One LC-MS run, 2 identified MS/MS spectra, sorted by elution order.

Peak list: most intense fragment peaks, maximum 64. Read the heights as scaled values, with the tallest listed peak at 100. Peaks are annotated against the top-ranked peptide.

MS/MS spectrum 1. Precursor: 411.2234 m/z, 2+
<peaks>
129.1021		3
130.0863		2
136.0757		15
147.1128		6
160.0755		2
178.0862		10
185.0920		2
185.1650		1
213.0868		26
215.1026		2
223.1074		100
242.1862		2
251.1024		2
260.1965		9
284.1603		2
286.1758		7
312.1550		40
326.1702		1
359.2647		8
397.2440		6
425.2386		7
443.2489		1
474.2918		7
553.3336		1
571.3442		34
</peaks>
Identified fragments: y1 +K = 147.1128; y2 +L = 260.1965; y3 +V = 359.2647; y4 +D = 474.2918; y5 +P = 571.3442; y5++ = 286.1758; b2 +YS = 251.1024; y1-H2O = 129.1021; y1-NH3 = 130.0863; y2-H2O = 242.1862; y5-H2O = 553.3336; a2 = 223.1074; int(SP) = 185.0920; int(PD) = 213.0868; int(DV) = 215.1026; int(PDV) = 312.1550; int(PDVL) = 425.2386; immonium Y = 136.0757
Best hit: YSPDVLK
Estimated probability: 0.90
Formula: C38H60N8O12 | Monoisotopic mass: 820.4331 Da | Species: Homo sapiens | Order not shown by the fragments: Y1-S2

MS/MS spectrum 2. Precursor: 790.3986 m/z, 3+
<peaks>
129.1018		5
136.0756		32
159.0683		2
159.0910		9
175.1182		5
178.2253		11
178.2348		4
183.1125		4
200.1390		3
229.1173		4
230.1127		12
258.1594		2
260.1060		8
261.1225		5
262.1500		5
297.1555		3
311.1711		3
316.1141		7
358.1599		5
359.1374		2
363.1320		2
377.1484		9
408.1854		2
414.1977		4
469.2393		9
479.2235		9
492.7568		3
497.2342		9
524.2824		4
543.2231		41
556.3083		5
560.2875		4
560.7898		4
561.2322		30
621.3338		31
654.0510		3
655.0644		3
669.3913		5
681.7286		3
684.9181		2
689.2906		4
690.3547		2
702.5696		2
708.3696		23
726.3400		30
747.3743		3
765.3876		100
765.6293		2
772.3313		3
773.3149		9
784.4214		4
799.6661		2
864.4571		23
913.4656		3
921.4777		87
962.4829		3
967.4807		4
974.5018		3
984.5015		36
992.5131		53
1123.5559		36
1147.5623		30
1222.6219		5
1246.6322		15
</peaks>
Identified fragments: y1 +R = 175.1182; y2 +S = 262.1500; y4 +YV = 524.2824; y5 +P = 621.3338; y5++ = 311.1711; y6 +S = 708.3696; y7 +G = 765.3876; y8 +V = 864.4571; y9 +G = 921.4777; y10 +A = 992.5131; y11 +M = 1123.5559; y12 +V = 1222.6219; b5 = 556.3083; b6 +L = 669.3913; b7 +D = 784.4214; b8 +E = 913.4656; b9 +A = 984.5015; b9++ = 492.7568; b10 +Y = 1147.5623; b11 +V = 1246.6322; y6-H2O = 690.3547; y7-H2O = 747.3743; y10-H2O = 974.5018; b3-NH3 = 297.1555; b9-NH3 = 967.4807; int(LD) = 229.1173; int(MAG) = 260.1060; int(PY) = 261.1225; int(DEA) = 316.1141; int(LDE) = 358.1599; immonium Y = 136.0756
Best hit: ANKEILDEAYVMAGVGSPYVSR
Estimated probability: 0.98
Formula: C104H165N27O34S | Monoisotopic mass: 2368.1733 Da | Species: Homo sapiens | Order not shown by the fragments: A1-I5, Y19-V20

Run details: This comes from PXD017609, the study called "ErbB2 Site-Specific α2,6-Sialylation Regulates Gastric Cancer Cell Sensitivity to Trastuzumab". Sampled organism(s): Homo sapiens. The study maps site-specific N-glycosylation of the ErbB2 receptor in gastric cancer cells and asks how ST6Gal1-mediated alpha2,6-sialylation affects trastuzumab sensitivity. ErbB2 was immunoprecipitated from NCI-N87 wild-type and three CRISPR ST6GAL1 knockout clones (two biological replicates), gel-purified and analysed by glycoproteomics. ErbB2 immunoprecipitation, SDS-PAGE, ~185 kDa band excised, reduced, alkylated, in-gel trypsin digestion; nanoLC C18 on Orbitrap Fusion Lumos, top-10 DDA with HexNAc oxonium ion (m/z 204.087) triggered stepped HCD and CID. Experimental condition: material: ErbB2 immunoprecipitate, gel band. Digestion: trypsin. The experiment used HCD for fragmentation.